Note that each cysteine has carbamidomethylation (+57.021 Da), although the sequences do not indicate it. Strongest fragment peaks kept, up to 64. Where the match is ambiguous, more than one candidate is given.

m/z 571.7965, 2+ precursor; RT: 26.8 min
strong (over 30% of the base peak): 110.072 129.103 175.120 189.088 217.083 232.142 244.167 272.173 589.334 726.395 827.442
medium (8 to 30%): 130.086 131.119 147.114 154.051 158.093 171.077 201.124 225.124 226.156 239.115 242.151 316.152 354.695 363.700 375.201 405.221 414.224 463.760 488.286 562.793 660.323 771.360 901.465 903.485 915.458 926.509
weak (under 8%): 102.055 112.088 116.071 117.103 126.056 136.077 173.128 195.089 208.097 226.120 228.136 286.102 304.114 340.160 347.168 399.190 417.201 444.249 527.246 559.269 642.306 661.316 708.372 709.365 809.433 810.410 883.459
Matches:
- SEVTHTLAER 0.99
PTMs: none
Theoretical neutral mass: 1141.5728 Da
Bond coverage: 7 of 9
Taxon: Candida albicans
Residues whose order the peaks leave open: S1-E2, A8-E9
Ion assignments: 102.055: imm(E); 110.072: imm(H); 112.088: imm(R-NH3); 158.093: y1-NH3; 173.128: int VT-CO; 175.120: y1; 189.088: a2; 201.124: int VT; 217.083: b2; 239.115: int TH; 316.152: b3; 354.695: y6-H2O++; 363.700: y6++; 375.201: y3; 399.190: b4-H2O; 405.221: y7-H2O++; 414.224: y7++; 417.201: b4; 463.760: y8++; 488.286: y4; 562.793: precursor-H2O++; 589.334: y5; 709.365: y6-NH3; 726.395: y6; 809.433: y7-H2O; 810.410: y7-NH3; 827.442: y7; 926.509: y8

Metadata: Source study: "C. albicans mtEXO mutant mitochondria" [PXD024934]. Biological source: Candida albicans. Recorded for this sample: material: isolated mitochondria; extract: FASP trypsin digest. Digestion was done with trypsin. Fragmentation by HCD; spectra measured on LTQ Orbitrap Elite.